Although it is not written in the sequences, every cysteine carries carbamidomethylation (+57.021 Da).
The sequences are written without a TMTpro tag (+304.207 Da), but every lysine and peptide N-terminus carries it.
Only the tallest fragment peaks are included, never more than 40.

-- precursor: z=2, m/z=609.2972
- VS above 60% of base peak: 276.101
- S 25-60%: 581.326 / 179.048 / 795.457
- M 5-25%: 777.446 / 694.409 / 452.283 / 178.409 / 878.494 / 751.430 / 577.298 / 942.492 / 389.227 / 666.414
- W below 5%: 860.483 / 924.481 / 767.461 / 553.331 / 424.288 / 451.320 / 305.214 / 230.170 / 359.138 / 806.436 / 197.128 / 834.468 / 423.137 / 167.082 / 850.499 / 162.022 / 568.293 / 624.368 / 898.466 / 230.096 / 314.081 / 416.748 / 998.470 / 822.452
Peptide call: FELTM[Oxidation]PC
P(correct): 99%
Elemental formula: C47[13C]7H85N9[15N]2O16S2
Explained intensity: 84%
Bond coverage: 6 of 6
Protein: Phenylalanine--tRNA ligase beta subunit (FARSB, Q9NSD9)
Residues: 572-578
Protein's organism: Homo sapiens
Precursor neutral mass: 1216.580 Da
Peptide ends: one end was not made by the enzyme
Residues whose order the peaks leave open: none
Assigned peaks: 179.05 is y1; 276.10 is y2; 305.21 is cleaved tag; 359.14 is y3-CH4SO; 423.14 is y3; 424.29 is a1; 452.28 is b1; 553.33 is a2; 577.30 is prec-CH4SO²⁺; 581.33 is b2; 666.41 is a3; 694.41 is b3; 767.46 is a4; 777.45 is b4-H2O; 795.46 is b4; 878.49 is b5-CH4SO; 924.48 is b5-H2O; 942.49 is b5

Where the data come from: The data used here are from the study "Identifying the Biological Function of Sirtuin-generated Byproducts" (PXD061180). Material from Homo sapiens was analysed. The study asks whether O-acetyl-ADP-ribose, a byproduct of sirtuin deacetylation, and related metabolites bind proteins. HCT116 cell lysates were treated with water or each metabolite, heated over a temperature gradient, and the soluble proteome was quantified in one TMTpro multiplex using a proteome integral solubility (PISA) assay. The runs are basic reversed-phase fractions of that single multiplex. Recorded for this sample: strain: HCT116; material: cell lysate; extract: soluble fraction after 48-58 °C heat gradient; multiplexed treatments: water control, O-acetyl-ADP-ribose, ADP-ribose, nicotinamide, NAD, AMP (1 mM each). Proteins were subjected to digestion with trypsin. Acquisition details: instrument Orbitrap Fusion Lumos, fragmentation HCD.